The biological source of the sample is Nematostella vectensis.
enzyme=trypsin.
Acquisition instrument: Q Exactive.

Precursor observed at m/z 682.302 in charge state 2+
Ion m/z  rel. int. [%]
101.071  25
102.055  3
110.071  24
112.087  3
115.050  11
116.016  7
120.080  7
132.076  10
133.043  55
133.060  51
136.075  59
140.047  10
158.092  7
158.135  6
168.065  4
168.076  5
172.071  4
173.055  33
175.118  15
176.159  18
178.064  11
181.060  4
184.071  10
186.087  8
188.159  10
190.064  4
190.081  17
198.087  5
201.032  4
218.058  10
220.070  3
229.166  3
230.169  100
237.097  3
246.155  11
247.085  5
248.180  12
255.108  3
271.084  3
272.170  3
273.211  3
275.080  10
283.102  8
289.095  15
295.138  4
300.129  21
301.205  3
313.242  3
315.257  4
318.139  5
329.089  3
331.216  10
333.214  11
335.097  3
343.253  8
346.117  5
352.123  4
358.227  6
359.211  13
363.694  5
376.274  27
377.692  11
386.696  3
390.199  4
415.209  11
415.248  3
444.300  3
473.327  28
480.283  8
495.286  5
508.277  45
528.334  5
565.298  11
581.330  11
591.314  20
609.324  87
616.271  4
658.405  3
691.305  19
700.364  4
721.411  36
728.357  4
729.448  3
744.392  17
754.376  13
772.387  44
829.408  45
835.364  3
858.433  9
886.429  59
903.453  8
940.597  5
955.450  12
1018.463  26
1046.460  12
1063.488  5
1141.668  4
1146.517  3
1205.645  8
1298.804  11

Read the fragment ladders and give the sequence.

The precursor's neutral mass is 1362.589 Da, given m/z 682.302 and charge 2+.

Reading from the C-terminal end, the y series starts at water plus a proton (19.018):
y1 133.060: +114.042 = N
y2 190.081: +57.021 = G
y3 318.139: +128.058 = Q
MH+ - last y ion: 1045.46 = an unassigned stretch

b ladder, read from the N-terminal end, beginning with a proton (1.007):
b2 508.277: +507.270 = tentatively D + Y, or F + M, after taking off the terminal +229.16, order unknown
b3 609.324: +101.047 = T
b4 772.387: +163.063 = Y
b5 829.408: +57.021 = G
b6 886.429: +57.021 = G
b7 1046.460: +160.031 = C(+57.02)
Difference between MH+ less water and the last b ion: 299.13 = an unassigned stretch

So far the sequence reads {507.270}TYGGC(+57.02)QGN, with masses in place of the unread parts.

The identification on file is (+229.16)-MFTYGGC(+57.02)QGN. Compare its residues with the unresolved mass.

507.270 = (+229.16)-MF (calculated 507.272)
Total: 1362.590 Da calculated, 1362.589 Da from the precursor.

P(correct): 0.99
Identified fragments: 133.060 y1; 190.081 y2; 318.139 y3; 508.277 b2; 609.324 b3; 772.387 b4; 829.408 b5; 886.429 b6; 1046.460 b7; 115.050 y1-H2O; 172.071 y2-H2O; 173.055 y2-NH3; 300.129 y3-H2O; 591.314 b3-H2O; 754.376 b4-H2O; 333.214 a1; 480.283 a2; 581.330 a3; 744.392 a4; 858.433 a6; 1018.463 a7; 275.080 int. GGC(+57.02); 346.117 int. GC(+57.02)Q; 101.071 immonium Q; 120.080 immonium F; 133.043 immonium C(cam); 136.075 immonium Y; 230.169 tag ion